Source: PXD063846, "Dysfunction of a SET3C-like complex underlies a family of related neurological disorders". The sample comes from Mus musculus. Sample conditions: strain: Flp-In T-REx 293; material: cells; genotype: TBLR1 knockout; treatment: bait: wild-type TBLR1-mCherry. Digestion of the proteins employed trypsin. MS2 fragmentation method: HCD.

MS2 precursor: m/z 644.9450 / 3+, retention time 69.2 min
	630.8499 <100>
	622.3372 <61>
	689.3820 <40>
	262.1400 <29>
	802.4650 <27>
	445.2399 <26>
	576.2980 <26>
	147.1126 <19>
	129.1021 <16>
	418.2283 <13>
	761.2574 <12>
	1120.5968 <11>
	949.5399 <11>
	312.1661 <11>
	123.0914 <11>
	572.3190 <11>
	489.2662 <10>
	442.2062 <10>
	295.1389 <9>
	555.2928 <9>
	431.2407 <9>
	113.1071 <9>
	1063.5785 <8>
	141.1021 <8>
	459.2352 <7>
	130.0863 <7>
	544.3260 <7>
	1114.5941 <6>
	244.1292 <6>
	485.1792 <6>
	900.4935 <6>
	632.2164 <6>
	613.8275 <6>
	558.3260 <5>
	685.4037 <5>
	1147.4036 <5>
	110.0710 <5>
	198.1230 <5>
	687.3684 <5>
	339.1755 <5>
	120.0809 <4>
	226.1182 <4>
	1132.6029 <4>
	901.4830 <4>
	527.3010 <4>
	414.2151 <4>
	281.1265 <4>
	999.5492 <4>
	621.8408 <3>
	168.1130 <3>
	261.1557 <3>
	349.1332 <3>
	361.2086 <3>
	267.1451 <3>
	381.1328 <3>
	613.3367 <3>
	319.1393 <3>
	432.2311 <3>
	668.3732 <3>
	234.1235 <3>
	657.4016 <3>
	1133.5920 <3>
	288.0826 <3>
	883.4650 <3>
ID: HTDMM(+15.99)EVDGDVEIPSNK - likely; alternatively HTDM(+15.99)MEVDGDVEIPSNK - unlikely
The site of the modification is ambiguous.
Protein: F-box-like/WD repeat-containing protein TBL1XR1 (Tbl1xr1, Q8BHJ5)
Position in protein: 145-161
Species: Mus musculus
Measured neutral mass: 1931.813 Da
Fragment ions for the leading candidate: 110.0710 [imm H], 129.1021 [y(1)-H2O], 130.0863 [y(1)-NH3], 147.1126 [y(1)], 244.1292 [y(2)-NH3], 261.1557 [y(2)], 381.1328 [b(6)++], 445.2399 [y(4)], 485.1792 [b(4)], 558.3260 [y(5)], 632.2164 [b(5)], 687.3684 [y(6)], 761.2574 [b(6)], 1147.4036 [b(10)]